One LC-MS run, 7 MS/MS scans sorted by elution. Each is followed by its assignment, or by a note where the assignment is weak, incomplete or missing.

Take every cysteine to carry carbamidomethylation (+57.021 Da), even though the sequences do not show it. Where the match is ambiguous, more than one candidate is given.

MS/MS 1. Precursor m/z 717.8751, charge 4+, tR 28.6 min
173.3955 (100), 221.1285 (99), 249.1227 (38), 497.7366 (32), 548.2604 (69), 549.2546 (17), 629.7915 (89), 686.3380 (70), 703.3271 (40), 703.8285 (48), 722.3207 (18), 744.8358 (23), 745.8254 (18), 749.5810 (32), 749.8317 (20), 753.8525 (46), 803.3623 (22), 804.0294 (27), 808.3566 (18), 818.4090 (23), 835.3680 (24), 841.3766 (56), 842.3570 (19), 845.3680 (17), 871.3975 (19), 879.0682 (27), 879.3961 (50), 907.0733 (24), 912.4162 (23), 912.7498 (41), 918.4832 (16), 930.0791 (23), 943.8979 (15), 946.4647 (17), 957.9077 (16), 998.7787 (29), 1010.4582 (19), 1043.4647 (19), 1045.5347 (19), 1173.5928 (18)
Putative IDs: not identified
Neutral mass: 2867.471 Da

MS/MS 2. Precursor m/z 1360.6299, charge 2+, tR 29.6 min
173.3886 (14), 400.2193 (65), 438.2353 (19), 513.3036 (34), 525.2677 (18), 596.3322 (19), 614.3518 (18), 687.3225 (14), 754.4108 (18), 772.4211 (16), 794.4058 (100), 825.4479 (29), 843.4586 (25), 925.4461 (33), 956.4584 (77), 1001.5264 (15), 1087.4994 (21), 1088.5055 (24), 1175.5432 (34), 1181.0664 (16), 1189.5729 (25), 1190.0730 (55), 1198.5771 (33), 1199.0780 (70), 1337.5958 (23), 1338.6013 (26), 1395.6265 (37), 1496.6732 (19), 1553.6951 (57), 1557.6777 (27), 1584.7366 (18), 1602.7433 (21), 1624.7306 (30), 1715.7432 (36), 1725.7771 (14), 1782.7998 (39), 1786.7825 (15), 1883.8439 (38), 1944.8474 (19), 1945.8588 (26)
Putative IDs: no peptide assigned
Neutral mass: 2719.245 Da

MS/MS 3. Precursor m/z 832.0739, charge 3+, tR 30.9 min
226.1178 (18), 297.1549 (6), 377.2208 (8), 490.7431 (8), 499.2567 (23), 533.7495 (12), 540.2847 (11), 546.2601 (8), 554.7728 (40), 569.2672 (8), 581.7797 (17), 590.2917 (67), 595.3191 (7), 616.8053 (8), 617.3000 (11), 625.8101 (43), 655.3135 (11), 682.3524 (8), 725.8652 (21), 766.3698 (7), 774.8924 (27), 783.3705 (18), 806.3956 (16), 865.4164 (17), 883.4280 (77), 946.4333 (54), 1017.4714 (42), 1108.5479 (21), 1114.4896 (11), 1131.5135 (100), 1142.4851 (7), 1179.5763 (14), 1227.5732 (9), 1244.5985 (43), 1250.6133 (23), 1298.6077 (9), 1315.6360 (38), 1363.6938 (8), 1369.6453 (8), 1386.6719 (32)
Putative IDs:
- RGYTTEQVLSDLEQREPESEK, probability 60%
Neutral mass: 2493.200 Da
Explained peaks:
b_11-H2O++: 616.81
b_11-NH3++: 617.30
b_11++: 625.81
b_12++: 682.35
b_11: 1250.61
b_12: 1363.69

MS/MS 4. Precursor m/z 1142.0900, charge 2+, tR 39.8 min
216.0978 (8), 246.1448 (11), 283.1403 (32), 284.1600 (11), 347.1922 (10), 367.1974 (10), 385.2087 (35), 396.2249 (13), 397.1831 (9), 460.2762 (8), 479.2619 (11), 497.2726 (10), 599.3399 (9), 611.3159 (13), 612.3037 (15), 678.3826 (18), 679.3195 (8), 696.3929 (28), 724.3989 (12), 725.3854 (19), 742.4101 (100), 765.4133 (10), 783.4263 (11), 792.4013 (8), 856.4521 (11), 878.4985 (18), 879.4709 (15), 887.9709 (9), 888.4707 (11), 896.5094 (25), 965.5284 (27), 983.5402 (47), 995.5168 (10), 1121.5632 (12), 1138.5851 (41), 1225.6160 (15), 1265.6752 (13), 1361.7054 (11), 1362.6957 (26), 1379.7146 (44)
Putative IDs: none found
Neutral mass: 2282.165 Da

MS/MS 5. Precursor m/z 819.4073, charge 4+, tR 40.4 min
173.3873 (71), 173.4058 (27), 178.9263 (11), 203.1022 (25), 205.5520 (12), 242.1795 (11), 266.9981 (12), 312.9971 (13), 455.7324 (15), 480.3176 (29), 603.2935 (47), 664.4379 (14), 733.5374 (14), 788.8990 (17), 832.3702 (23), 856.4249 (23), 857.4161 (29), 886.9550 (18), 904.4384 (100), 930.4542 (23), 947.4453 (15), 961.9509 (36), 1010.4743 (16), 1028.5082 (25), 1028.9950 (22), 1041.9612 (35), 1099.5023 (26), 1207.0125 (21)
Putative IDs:
- LGIPVIAVVDTNCDPELVDHIM[Oxidation]PGNDDAIR, probability 60%
Neutral mass: 3273.600 Da
Explained peaks:
b_5: 480.32
y_16+++: 603.29
b_7: 664.44
y_8: 857.42
y_16++: 904.44
y_17++: 961.95
y_18++: 1041.96
y_21++: 1207.01

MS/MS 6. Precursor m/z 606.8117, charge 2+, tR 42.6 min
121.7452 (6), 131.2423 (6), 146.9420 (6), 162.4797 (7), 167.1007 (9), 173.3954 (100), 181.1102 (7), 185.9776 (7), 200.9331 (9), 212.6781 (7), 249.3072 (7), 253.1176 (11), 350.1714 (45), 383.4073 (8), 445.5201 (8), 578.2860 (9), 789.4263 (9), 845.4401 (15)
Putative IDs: unknown
Neutral mass: 1211.609 Da

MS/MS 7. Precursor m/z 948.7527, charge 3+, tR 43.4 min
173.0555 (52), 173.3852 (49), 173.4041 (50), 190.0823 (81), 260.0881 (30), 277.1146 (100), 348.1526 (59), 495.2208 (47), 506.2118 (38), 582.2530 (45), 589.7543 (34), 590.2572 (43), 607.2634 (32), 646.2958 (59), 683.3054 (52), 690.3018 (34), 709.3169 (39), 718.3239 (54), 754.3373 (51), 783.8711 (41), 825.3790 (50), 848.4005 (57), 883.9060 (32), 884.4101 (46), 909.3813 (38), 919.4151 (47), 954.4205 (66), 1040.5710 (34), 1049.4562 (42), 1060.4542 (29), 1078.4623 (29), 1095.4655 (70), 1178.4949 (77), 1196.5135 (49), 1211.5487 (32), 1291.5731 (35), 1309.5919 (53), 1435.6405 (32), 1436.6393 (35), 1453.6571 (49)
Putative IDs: no reliable match
Neutral mass: 2843.236 Da

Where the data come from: Organism: Ferrimicrobium acidiphilum DSM 19497. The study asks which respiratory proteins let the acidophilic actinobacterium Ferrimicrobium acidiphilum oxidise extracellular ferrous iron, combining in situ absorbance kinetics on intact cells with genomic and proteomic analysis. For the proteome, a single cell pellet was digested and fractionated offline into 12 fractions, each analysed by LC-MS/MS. Digestion was done with trypsin. Which instrument and fragmentation? Orbitrap Fusion and HCD.